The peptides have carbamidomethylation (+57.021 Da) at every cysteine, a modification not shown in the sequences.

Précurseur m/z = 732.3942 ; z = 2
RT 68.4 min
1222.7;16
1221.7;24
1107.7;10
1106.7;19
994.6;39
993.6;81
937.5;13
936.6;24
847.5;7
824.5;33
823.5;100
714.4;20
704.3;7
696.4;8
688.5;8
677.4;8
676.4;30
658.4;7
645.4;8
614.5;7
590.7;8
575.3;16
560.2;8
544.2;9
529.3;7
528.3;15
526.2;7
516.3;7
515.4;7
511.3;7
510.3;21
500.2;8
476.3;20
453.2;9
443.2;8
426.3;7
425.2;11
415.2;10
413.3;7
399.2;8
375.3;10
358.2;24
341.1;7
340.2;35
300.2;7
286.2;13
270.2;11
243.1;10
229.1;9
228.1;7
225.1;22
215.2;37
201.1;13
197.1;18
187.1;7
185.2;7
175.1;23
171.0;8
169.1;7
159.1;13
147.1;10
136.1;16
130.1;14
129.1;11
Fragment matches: {"y1": 175.1, "y3": 375.3, "y4": 476.3, "y5": 575.3, "y6": 676.4, "y7": 823.5, "y8": 936.6, "y9": 993.6, "y10": 1106.7, "y11": 1221.7, "b2": 243.1, "b3": 358.2, "b5": 528.3, "y2-18": 286.2, "y6-18": 658.4, "b2-18": 225.1, "b3-18": 340.2, "b4-18": 453.2, "b5-18": 510.3, "a2": 215.2, "a4": 443.2, "a5": 500.2, "y6 M+1": 677.4, "y7 M+1": 824.5, "y8 M+1": 937.5, "y9 M+1": 994.6, "y10 M+1": 1107.7, "y11 M+1": 1222.7}
Candidates: {"ELDLGIFTVTAER": 0.99}
Modified residues: none; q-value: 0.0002; Protein's organism: Trypanosoma brucei; Neutral mass: 1462.774 Da; Order not fixed by the main ion series: E1-L2, A11-E12

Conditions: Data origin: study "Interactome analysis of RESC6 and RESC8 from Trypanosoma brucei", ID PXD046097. organism=Trypanosoma brucei. Recorded for this sample: strain: procyclic form 29-13; material: mitochondrial extract; extract: streptavidin pulldown of biotinylated proteins; genotype: RESC6-TurboID, RESC14 RNAi. Digestion enzyme: trypsin. Fragmentation was carried out by HCD, with Orbitrap Fusion Lumos as the instrument. Fragment masses are of low resolution, good to about 0.5 m/z.